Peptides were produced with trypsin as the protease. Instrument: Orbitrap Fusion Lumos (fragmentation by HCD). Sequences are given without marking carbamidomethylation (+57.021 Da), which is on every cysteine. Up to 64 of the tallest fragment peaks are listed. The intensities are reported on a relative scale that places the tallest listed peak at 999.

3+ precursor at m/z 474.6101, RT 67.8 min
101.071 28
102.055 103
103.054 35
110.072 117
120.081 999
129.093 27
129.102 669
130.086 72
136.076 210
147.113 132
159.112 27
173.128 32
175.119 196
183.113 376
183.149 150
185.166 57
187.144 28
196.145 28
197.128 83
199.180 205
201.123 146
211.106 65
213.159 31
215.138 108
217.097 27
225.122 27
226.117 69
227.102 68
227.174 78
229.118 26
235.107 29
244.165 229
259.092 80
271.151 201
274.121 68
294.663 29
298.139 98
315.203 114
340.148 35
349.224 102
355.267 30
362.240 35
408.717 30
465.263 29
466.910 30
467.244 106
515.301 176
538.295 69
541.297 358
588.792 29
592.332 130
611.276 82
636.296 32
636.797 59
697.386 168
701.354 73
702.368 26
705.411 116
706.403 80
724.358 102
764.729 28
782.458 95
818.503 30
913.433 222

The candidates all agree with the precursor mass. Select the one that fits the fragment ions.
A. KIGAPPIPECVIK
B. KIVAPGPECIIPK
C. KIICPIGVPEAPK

Result: C, KIICPIGVPEAPK.

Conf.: 0.99
Peak assignments: {"imm E": 102.06, "y1-H2O": 129.10, "y1-NH3": 130.09, "y1": 147.11, "y2": 244.17, "y5^2": 271.15, "internal-PEA": 298.14, "y3": 315.20, "b3": 355.27, "b4": 515.30, "y5": 541.30, "y7": 697.39, "b7": 782.46}